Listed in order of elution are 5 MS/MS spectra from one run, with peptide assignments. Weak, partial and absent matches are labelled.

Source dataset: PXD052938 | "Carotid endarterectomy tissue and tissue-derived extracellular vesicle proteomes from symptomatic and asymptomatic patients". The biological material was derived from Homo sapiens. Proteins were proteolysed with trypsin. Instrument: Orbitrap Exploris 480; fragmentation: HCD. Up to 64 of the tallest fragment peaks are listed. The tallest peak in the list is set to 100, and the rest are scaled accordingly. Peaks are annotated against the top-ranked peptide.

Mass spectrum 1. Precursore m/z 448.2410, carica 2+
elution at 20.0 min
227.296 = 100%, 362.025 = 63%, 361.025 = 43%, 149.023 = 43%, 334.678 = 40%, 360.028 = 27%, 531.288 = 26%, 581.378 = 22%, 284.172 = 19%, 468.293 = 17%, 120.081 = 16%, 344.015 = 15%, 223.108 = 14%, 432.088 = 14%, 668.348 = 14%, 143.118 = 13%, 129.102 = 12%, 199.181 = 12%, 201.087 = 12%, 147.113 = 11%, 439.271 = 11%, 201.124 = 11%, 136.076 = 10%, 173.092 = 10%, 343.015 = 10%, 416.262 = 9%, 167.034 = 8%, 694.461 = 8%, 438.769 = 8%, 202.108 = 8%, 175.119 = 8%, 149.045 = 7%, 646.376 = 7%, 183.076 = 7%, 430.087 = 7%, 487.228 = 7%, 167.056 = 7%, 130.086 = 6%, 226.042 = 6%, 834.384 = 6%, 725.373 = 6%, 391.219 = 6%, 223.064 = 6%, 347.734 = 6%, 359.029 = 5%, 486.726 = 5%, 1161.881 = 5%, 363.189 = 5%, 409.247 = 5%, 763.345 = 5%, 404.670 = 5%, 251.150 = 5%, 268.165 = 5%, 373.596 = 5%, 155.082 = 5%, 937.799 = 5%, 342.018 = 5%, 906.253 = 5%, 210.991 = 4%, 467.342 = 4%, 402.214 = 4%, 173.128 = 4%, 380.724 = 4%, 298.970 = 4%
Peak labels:
143.118: a2
175.119: y1
334.678: y5^2+
363.189: y6^2+
416.262: y3
668.348: y5
725.373: y6
Possible identities:
1. GLGDHQLR, long shot
2. GLGHDQLR, long shot
These differ by one swap of neighbours.

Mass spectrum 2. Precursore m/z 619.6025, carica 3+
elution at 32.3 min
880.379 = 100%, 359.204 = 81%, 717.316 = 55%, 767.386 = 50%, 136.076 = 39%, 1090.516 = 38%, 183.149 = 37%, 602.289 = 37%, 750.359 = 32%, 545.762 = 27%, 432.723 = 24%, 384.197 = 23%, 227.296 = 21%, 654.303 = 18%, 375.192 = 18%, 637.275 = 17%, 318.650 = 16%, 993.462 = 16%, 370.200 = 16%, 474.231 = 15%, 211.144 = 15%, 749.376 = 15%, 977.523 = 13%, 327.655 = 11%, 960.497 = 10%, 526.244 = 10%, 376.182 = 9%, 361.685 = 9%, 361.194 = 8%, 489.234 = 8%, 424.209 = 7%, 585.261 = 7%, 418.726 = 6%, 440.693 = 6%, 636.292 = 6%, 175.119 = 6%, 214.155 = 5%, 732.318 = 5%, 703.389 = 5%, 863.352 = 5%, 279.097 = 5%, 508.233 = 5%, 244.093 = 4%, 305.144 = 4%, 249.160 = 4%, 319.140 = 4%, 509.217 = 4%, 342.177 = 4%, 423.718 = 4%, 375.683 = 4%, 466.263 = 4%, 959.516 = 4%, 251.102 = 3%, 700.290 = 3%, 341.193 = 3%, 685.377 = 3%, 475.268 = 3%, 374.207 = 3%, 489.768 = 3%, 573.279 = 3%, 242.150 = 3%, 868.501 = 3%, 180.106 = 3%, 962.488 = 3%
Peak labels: none made
Possible identities: unassigned

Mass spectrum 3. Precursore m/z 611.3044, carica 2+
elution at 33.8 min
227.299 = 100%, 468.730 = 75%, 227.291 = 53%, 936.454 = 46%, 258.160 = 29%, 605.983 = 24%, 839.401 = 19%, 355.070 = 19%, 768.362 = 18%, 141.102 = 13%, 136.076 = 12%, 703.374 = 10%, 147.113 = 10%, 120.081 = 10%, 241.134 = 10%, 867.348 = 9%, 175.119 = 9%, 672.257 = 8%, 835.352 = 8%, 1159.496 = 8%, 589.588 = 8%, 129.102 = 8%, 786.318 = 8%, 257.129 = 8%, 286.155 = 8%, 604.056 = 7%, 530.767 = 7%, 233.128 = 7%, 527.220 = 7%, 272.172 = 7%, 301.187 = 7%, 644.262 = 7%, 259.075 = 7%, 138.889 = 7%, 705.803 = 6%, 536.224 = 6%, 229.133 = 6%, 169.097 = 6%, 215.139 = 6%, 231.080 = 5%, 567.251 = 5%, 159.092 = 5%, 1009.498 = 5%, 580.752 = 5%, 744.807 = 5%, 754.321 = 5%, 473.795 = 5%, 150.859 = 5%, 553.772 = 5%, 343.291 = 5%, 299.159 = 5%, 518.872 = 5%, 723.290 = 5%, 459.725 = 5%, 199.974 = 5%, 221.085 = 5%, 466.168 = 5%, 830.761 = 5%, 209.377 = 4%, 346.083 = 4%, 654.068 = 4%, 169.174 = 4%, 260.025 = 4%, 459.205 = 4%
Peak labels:
120.081: imm(F)
159.092: imm(W)
175.119: y1
258.160: a2
286.155: b2
459.725: y10-H2O^2+
468.730: y10^2+
768.362: y8
839.401: y9
936.454: y10
Possible identities:
1. WVPAGGSTGFSR, likely

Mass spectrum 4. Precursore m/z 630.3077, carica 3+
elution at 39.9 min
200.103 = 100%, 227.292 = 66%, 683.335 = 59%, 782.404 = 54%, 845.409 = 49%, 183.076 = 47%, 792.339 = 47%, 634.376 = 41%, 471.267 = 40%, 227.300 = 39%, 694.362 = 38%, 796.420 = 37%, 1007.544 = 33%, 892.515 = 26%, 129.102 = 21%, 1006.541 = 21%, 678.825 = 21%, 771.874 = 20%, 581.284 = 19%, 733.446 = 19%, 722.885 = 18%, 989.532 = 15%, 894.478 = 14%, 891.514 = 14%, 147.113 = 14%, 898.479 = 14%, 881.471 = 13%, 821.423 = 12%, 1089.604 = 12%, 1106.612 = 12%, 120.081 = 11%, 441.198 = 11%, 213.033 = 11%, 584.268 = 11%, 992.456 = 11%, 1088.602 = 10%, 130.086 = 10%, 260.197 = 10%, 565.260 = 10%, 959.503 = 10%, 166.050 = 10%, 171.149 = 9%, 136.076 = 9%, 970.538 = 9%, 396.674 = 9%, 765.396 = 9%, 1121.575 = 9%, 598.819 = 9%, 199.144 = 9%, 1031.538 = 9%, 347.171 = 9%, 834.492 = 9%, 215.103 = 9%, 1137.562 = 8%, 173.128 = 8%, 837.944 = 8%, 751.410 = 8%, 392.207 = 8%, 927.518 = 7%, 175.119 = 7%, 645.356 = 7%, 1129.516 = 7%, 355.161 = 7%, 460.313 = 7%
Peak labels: none made
Possible identities: not identified
Seems to contain ions of: GGKPDEVVVDGTVSSTVLK/3 at m/z 629.67, with y1 147.113, y2 260.197, y4 460.313, b6 584.268, y6 634.376, b7 683.335, y7 733.446, b8 782.404, y8 834.492, b9 881.471, y9 891.514, y10 1006.541

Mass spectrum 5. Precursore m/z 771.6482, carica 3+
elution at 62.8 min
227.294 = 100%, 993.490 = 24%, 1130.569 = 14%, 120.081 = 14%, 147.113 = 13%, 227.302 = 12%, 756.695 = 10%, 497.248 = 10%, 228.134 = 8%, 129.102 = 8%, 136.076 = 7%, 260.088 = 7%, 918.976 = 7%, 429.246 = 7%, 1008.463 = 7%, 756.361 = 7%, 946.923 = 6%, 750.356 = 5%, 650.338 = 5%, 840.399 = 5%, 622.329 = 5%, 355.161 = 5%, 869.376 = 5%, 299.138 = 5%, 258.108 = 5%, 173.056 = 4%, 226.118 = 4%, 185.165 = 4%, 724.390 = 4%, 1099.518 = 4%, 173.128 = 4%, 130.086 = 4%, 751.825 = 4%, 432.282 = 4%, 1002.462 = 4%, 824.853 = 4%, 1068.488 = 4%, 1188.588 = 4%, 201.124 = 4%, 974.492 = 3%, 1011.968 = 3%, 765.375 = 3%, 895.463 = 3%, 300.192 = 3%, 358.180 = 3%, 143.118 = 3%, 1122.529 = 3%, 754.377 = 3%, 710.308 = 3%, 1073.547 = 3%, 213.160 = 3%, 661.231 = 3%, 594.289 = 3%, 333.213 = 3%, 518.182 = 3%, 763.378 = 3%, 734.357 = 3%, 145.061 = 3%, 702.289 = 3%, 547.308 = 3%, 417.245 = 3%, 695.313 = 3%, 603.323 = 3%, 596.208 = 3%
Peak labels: none made
Possible identities: unidentified